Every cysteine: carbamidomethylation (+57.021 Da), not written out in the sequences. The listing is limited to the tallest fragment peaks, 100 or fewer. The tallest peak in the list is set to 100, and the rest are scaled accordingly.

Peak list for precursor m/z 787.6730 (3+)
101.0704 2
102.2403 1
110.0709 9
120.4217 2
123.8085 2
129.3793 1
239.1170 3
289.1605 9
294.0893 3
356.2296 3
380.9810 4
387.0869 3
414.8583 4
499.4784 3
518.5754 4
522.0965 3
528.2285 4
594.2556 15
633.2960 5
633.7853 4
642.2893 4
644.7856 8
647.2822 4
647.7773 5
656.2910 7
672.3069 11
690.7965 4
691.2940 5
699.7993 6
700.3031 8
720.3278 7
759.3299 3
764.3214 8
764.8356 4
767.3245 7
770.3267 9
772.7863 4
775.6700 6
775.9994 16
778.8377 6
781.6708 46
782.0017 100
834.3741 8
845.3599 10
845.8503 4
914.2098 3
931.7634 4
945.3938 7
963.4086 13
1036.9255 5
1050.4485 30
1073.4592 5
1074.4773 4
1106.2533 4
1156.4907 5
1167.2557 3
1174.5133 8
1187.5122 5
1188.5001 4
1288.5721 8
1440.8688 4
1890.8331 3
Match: QNRSADDGTQTHSENSSQENR
Estimated confidence: 0.99
PTMs: none
Chemical formula: C88H141N35O42
Intensity explained: 75%
Annotated peaks: 289.1605 [y2] | 633.2960 [y5] | 720.3278 [y6] | 834.3741 [y7] | 963.4086 [y8] | 1050.4485 [y9] | 1187.5122 [y10] | 594.2556 [y10++] | 1288.5721 [y11] | 644.7856 [y11++] | 759.3299 [y13++] | 845.3599 [y15++] | 672.3069 [b6] | 945.3938 [b9] | 1073.4592 [b10] | 1174.5133 [b11] | 656.2910 [b12++] | 699.7993 [b13++] | 764.3214 [b14++] | 1036.9255 [b19++] | 700.3031 [y12-NH3++] | 778.8377 [y14-H2O++] | 528.2285 [b10-H2O++] | 1156.4907 [b11-H2O] | 647.2822 [b12-H2O++] | 647.7773 [b12-NH3++] | 690.7965 [b13-H2O++] | 691.2940 [b13-NH3++] | 101.0704 [a1] | 781.6708 [prec-H2O+++] | 782.0017 [prec-NH3+++] | 110.0709 [imm(H)]

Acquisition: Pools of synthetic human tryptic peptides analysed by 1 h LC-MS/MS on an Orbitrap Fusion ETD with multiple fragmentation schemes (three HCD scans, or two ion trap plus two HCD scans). The sample: run type: standard. Fragment ions were generated by HCD. Material: synthetic peptides.